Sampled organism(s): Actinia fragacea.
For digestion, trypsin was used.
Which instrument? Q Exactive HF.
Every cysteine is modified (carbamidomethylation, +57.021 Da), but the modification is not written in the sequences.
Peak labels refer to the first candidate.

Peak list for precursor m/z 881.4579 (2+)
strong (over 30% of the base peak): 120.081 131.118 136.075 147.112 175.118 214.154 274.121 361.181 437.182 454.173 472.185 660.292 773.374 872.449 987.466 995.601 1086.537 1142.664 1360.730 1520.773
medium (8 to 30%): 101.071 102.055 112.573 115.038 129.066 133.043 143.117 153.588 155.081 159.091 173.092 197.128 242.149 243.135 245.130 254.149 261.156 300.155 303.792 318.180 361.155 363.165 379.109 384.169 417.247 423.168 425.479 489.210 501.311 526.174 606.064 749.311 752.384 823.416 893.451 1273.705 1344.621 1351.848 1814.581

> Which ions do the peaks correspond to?
a1 101.07
imm(F) 120.08
imm(C(cam)) 133.04
internal PG 155.08
y1 175.12
a2 214.15
b2 242.15
internal IC 274.12
internal ICS 361.16
internal CSM 379.11
b3-H2O 384.17
b4-NH3 472.19
b4 489.21
y4 501.31
internal CSMF 526.17
b6-H2O 749.31
y13-NH3 2+ 752.38
prec-H2O 2+ 872.45
y9 995.60
y10 1142.66
y11 1273.71
y12 1360.73
y13 1520.77

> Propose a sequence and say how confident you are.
{"QICSMFIPGQVNVIR": "confident"}